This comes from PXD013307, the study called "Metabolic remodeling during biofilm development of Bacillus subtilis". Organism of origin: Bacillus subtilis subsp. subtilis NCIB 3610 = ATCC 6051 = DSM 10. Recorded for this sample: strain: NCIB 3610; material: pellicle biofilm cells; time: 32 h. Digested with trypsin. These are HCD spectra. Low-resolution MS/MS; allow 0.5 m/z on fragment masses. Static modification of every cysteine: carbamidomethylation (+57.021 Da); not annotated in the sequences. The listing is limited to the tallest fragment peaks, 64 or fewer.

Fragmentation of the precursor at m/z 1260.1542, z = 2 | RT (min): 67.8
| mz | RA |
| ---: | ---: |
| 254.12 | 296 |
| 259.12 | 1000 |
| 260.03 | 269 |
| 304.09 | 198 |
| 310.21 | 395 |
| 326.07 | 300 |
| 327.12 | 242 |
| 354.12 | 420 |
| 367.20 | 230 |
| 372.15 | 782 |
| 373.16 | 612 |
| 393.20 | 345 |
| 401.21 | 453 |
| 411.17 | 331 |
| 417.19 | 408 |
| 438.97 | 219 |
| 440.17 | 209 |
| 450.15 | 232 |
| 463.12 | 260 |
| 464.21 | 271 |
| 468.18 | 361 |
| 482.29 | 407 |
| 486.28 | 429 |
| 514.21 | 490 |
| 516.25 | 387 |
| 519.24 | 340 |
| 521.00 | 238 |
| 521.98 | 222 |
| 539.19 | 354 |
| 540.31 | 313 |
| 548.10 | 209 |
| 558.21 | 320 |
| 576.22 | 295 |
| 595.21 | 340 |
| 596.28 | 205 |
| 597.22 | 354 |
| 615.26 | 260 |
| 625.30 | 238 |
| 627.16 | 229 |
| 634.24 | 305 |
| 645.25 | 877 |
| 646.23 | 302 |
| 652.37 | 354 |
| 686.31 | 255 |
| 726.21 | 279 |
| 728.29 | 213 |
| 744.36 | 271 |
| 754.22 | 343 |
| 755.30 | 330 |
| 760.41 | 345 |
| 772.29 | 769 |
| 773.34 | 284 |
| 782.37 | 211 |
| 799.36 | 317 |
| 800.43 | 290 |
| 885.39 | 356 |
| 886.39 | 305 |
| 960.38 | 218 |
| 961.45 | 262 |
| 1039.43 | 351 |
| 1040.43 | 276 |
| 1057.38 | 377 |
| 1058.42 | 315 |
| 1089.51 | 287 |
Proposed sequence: EEIFGPVLTAIPYETVDEVIER, 99%
Formula: C115H179N25O38
Precursor mass error: +3.8 ppm
Backbone bonds with an ion: 14 of 21
Protein: Putative aldehyde dehydrogenase DhaS (dhaS, O34660)
Species: Bacillus subtilis
Order taken from the database: P6-V7, T9-A10, I11-Y13, T15-V16, E21-R22
Peak labels: 304.09 = y(2) | 417.19 = y(3) | 516.25 = y(4) | 645.25 = y(5) | 760.41 = y(6) | 960.38 = y(8) | 1089.51 = y(9) | 259.12 = b(2) | 372.15 = b(3) | 519.24 = b(4) | 576.22 = b(5) | 772.29 = b(7) | 885.39 = b(8) | 1057.38 = b(10) | 354.12 = b(3)-H2O | 558.21 = b(5)-H2O | 744.36 = a(7) | 646.23 = y(5) 13C | 773.34 = b(7) 13C | 1058.42 = b(10) 13C